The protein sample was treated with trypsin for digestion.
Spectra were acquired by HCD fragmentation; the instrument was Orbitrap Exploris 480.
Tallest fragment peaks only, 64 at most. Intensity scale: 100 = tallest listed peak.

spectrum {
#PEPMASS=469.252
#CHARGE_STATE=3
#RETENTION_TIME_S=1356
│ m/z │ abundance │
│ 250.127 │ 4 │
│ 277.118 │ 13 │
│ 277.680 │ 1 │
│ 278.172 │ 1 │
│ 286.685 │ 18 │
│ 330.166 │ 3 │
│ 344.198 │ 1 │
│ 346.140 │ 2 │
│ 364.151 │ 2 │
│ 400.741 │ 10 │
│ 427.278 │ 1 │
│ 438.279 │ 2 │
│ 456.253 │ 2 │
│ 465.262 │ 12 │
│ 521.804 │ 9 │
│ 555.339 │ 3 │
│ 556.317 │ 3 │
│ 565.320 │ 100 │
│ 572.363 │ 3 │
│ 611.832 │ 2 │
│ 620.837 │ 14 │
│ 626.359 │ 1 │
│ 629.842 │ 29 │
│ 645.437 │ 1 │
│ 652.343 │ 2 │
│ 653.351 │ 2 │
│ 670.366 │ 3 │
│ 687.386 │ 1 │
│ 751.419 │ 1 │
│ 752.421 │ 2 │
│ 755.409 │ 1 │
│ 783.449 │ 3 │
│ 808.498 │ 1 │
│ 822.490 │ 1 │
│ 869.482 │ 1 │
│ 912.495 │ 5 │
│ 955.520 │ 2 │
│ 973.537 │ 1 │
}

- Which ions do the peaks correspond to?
  572.363 -> y4; 286.685 -> y4²⁺; 687.386 -> y5; 344.198 -> y5²⁺; 400.741 -> y6²⁺; 465.262 -> y7²⁺; 521.804 -> y8²⁺; 565.320 -> y9²⁺; 629.842 -> y10²⁺; 277.118 -> b2; 364.151 -> b3; 427.278 -> y3-NH3; 555.339 -> y4-NH3; 278.172 -> y4-NH3²⁺; 670.366 -> y5-NH3; 783.449 -> y6-NH3; 912.495 -> y7-NH3; 456.253 -> y7-H2O²⁺; 556.317 -> y9-H2O²⁺; 620.837 -> y10-H2O²⁺; 346.140 -> b3-H2O; 330.166 -> int. ESI

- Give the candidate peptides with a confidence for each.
  FESIELDQIRR (high, 99%)

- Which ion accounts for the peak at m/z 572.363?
  At m/z 572.363 the ion is y4, which denotes the last 4 residues (QIRR), charge 1+.

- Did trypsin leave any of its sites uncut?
  1, after R10.